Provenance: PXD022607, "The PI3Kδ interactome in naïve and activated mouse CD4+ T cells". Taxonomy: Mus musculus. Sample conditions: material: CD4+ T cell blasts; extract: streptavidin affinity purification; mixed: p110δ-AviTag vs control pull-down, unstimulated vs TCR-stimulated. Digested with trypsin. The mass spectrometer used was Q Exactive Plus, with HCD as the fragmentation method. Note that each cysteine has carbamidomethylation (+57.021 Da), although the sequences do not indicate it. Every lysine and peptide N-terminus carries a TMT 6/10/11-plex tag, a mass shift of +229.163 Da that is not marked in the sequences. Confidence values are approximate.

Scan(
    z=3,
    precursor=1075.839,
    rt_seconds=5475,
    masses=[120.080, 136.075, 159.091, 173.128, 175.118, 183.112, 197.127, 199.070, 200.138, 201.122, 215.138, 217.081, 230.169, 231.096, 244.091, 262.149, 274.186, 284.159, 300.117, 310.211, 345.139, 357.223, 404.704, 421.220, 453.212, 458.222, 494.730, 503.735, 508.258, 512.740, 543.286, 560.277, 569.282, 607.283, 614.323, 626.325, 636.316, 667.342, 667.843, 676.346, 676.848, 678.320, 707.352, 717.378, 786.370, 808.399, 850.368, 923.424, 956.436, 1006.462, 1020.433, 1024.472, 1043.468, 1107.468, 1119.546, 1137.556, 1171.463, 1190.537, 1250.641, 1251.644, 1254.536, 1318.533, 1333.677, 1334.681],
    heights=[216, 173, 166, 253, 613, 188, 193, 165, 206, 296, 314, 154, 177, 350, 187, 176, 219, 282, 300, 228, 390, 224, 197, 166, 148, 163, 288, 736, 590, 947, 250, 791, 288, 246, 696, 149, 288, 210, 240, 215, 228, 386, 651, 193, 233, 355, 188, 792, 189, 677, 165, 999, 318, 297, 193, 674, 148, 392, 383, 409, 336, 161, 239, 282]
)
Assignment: YDQATDTILTVTENIFSSM[+15.9949]GDAGEM[+15.9949]VR
Est. probability: 0.99
PTMs: oxidation on M19 and oxidation on M25
Elemental formula: C133[13C]4H218N33[15N]O51S2
Monoisotopic mass: 3224.5056 Da
Backbone bonds with an ion: 16 of 26
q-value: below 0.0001
Source protein: Talin-1 (Tln1, P26039)
Residues: 798-824
Species: Mus musculus
Order taken from the database: Y1-D2, T10-I15, S17-M19, G20-D21, G23-E24
Explained peaks: 120.080 (immonium F), 136.075 (immonium Y), 173.128 (internal TV-CO), 175.118 (y1), 183.112 (internal TV-H2O), 197.127 (internal TI-H2O), 199.070 (internal TD-H2O), 201.122 (internal TV), 215.138 (internal TI), 217.081 (internal TD), 230.169 (whole tag), 231.096 (internal TE), 244.091 (internal DQ), 274.186 (y2), 345.139 (internal TEN), 357.223 (y3-CH4SO), 421.220 (y3), 458.222 (internal TENI), 508.258 (b2), 543.286 (y5-CH4SO), 607.283 (y5), 614.323 (y6-CH4SO), 636.316 (b3), 678.320 (y6), 707.352 (b4), 786.370 (y8-CH4SO), 808.399 (b5), 850.368 (y8), 923.424 (b6), 1006.462 (b7-H2O), 1020.433 (y10-CH4SO), 1024.472 (b7), 1107.468 (y11-CH4SO), 1119.546 (b8-H2O), 1137.556 (b8), 1171.463 (y11), 1250.641 (b9), 1251.644 (b9 M+1), 1254.536 (y12-CH4SO), 1318.533 (y12), 1333.677 (b10-H2O), 1334.681 (b10-H2O M+1)